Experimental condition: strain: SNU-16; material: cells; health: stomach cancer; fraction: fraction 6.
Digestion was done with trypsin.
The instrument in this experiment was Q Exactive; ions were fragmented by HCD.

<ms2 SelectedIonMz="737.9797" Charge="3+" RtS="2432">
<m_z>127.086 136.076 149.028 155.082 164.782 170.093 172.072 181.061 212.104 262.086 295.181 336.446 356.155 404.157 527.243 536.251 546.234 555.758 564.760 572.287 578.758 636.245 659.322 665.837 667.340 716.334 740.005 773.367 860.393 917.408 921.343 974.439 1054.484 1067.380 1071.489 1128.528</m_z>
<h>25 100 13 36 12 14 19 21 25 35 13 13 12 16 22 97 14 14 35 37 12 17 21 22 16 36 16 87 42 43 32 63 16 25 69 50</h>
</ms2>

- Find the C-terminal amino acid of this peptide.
  R, arginine.

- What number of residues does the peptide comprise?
  The peptide is 25 residues long.

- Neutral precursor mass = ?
  Computed: 2210.917 Da. Method: (m/z − 1.00728) × 3.

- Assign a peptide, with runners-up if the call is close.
  NM[Oxidation]GGPYGGGNYGPGGSGGSGGYGGR[Label:13C(6)] [99%]

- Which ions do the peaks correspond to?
  y3 +GGR[Label:13C(6)]: 295.181
y6 +GGY: 572.287
y7 +S: 659.322
y8 +G: 716.334
y9 +G: 773.367
y10 +S: 860.393
y11 +G: 917.408
y12 +G: 974.439
y13 +P: 1071.489
y13²⁺: 536.251
y14 +G: 1128.528
y14²⁺: 564.760
b2 +NM[Oxidation]: 262.086
b6: 636.245
b10: 921.343
y13-H2O²⁺: 527.243
y14-H2O²⁺: 555.758
b11-NH3: 1067.380
internal GP-CO: 127.086
internal GP: 155.082
internal GN: 172.072
internal GGP: 212.104
internal PGGSG: 356.155
internal PYGGGN: 546.234
imm. Y: 136.076

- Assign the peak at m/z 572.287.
  The m/z 572.287 peak is y6, meaning the last 6 residues (GGYGGR), charge 1+.

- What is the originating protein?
  Heterogeneous nuclear ribonucleoproteins A2/B1 (HNRNPA2B1, P22626), residues 326 to 350.

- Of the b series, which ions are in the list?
  b2, b6 and b10.